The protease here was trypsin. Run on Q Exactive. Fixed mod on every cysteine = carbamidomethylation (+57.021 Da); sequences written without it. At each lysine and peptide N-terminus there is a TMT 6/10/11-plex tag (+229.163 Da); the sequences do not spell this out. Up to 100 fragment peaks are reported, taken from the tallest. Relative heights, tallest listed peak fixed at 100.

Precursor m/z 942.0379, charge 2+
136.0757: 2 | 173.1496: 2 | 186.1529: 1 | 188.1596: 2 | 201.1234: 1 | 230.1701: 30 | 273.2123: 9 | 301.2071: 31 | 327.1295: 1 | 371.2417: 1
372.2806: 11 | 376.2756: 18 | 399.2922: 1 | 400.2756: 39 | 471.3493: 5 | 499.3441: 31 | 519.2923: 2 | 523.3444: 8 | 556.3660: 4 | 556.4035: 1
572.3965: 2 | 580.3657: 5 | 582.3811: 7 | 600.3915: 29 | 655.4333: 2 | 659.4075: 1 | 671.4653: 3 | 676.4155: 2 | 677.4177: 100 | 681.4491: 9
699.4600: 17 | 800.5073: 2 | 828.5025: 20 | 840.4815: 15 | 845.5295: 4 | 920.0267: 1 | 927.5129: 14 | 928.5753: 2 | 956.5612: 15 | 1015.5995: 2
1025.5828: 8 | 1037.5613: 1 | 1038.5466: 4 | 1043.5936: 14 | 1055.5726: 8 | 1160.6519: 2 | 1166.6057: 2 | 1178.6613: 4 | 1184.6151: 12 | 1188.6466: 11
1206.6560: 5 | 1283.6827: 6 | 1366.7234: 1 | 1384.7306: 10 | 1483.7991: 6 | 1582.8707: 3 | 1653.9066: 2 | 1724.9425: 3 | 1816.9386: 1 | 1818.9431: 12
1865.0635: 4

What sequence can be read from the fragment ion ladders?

The neutral mass calculated from the precursor m/z 942.0379 and charge 2+ is 1882.061 Da.

Series: y; read from: C-terminus; start: water plus a proton (19.018):
y1 376.2756: +357.2578 = K(+229.16)
y2 523.3444: +147.0688 = F
y3 580.3657: +57.0213 = G
y4 677.4177: +97.0520 = P
y5 840.4815: +163.0638 = Y
y6 927.5129: +87.0314 = S
y7 1055.5726: +128.0597 = Q
y8 1184.6151: +129.0425 = E
y9 1283.6827: +99.0676 = V
y10 1384.7306: +101.0479 = T
y11 1483.7991: +99.0685 = V
y12 1582.8707: +99.0716 = V
The gap from the last y ion to the whole peptide (MH+) is 300.20, which corresponds to A with the terminal +229.16

b series, N-terminal end first, starting from the mass of a proton (1.007):
b1 301.2071: +300.1998 = A with the terminal +229.16
b2 400.2756: +99.0685 = V
b3 499.3441: +99.0685 = V
b4 600.3915: +101.0474 = T
b5 699.4600: +99.0685 = V
b6 828.5025: +129.0425 = E
b7 956.5612: +128.0587 = Q
b8 1043.5936: +87.0324 = S
b9 1206.6560: +163.0624 = Y

The matching sequence is AVVTVEQSYPGFK, which has a calculated mass of 1882.061 Da.

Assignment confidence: almost certain
Annotation: imm(Y) 136.0757 | internal VT 201.1234 | cleaved tag 230.1701 | a1 273.2123 | b1 301.2071 | a2 372.2806 | y1 376.2756 | b2 400.2756 | a3 471.3493 | b3 499.3441 | y2 523.3444 | a4 572.3965 | y3 580.3657 | b4-H2O 582.3811 | b4 600.3915 | y4-H2O 659.4075 | a5 671.4653 | y4 677.4177 | b5-H2O 681.4491 | b5 699.4600 | a6 800.5073 | b6 828.5025 | y5 840.4815 | y6 927.5129 | b7 956.5612 | a8 1015.5995 | b8-H2O 1025.5828 | y7-H2O 1037.5613 | y7-NH3 1038.5466 | b8 1043.5936 | y7 1055.5726 | y8-H2O 1166.6057 | a9 1178.6613 | y8 1184.6151 | b9-H2O 1188.6466 | b9 1206.6560 | y9 1283.6827 | y10-H2O 1366.7234 | y10 1384.7306 | y11 1483.7991 | y12 1582.8707